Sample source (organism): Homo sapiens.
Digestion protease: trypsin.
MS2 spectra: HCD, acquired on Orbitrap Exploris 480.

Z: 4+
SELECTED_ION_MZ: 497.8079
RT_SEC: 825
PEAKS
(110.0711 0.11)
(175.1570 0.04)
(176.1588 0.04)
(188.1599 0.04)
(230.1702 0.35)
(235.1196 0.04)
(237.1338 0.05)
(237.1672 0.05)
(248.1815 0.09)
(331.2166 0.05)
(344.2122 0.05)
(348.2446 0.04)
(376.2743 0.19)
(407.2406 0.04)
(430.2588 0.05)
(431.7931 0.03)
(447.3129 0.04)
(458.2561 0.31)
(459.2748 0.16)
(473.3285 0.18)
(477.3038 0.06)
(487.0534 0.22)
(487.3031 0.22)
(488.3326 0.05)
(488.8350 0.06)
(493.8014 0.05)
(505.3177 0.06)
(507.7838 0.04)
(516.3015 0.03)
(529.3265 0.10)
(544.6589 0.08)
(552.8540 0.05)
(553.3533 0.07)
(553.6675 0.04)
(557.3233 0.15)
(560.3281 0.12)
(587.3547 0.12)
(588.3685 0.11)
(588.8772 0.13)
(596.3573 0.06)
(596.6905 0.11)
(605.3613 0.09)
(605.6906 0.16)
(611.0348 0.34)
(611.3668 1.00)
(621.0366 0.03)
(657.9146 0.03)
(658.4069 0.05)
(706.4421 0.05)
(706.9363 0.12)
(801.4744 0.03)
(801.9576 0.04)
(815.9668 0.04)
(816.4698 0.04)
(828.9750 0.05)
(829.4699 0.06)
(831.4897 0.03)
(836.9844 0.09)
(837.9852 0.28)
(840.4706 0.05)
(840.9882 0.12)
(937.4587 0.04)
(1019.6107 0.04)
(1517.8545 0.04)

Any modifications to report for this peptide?
Yes. Mods: a TMT 6/10/11-plex tag on the N-terminus, a TMT 6/10/11-plex tag on K9 and a TMT 6/10/11-plex tag on K11.

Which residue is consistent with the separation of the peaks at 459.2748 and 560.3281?
Gap of 101.0533 observed, consistent with residue mass 101.0477 for threonine (T).

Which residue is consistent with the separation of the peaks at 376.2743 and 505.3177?
The distance between the peaks is 129.0434, which fits the residue mass of glutamate (E), 129.0426.

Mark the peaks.
| m/z | ion |
|---|---|
| 376.2743 | y1 +K[+229.1629] |
| 505.3177 | y2 +E |
| 431.7931 | y3(2+) +K[+229.1629] |
| 488.3326 | y4(2+) +L |
| 552.8540 | y5(2+) +E |
| 588.3685 | y6(2+) +A |
| 331.2166 | b1 +[+229.1629]-T |
| 459.2748 | b2 +Q |
| 560.3281 | b3 +T |
| 407.2406 | b5(2+) +PR |
| 487.3031 | y2-H2O |
| 657.9146 | y7-NH3(2+) |
| 706.4421 | y8-NH3(2+) |
| 230.1702 | cleaved tag |

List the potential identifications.
[+229.1629]-TQTPRAELK[+229.1629]EK[+229.1629]
Match confidence: near certain

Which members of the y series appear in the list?
y1, y2, y3, y4, y5 and y6.

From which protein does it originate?
Prostaglandin-H2 D-isomerase (PTGDS, P41222), residues 152 to 162.